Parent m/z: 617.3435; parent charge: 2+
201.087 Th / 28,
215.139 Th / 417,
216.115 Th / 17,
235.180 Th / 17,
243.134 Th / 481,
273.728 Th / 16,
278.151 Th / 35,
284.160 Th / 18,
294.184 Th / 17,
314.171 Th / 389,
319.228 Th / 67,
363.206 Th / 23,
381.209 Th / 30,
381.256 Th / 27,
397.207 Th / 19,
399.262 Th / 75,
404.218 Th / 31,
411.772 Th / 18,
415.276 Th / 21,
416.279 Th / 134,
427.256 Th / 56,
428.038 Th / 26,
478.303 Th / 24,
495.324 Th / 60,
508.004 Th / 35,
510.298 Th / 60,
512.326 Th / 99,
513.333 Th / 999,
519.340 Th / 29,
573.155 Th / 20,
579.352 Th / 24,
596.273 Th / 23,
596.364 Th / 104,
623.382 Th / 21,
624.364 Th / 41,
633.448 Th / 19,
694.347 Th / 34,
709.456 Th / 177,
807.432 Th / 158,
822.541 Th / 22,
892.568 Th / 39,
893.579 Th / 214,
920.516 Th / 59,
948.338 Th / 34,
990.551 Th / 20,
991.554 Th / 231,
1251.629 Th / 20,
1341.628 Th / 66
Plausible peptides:
1. LEAIIT[Phospho]PPPAK[Label:2H(4)] | very high, 99%
Chemical formula: C54H89[2H]4N12O18P; Theoretical neutral mass: 1232.6719 Da; Precursor error: +0.4 ppm; Matched intensity: 79%; Bond coverage: 7 of 10; From protein: Core histone macro-H2A.1 (MACROH2A1, O75367); Location: 124-134; Measured neutral mass: 1232.672 Da
Labelled peaks: int. EA at 201.087, a_2 at 215.139, b_2 at 243.134, b_3 at 314.171, y_3 at 319.228, int. PPPA at 363.206, a_4 at 399.262, y_7++ at 404.218, y_8-H3PO4++ at 411.772, y_4 at 416.279, b_4 at 427.256, y_5 at 513.333, b_6-H3PO4 at 623.382, y_6 at 694.347, y_7-H3PO4 at 709.456, y_7 at 807.432, y_8-H3PO4 at 822.541, y_9-H3PO4 at 893.579, y_8 at 920.516, y_9 at 991.554

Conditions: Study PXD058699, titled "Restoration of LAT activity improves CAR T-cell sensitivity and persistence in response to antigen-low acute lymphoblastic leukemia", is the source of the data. The material is from Homo sapiens. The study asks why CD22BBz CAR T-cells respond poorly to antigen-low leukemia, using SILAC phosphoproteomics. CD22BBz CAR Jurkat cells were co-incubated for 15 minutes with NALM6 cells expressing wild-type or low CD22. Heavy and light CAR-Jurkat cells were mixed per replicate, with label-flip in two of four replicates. For digestion, trypsin was used. Instrument | Q Exactive HF-X. Peaks come from MaxQuant's processed lists, in which most multiply charged fragments are given as 1+.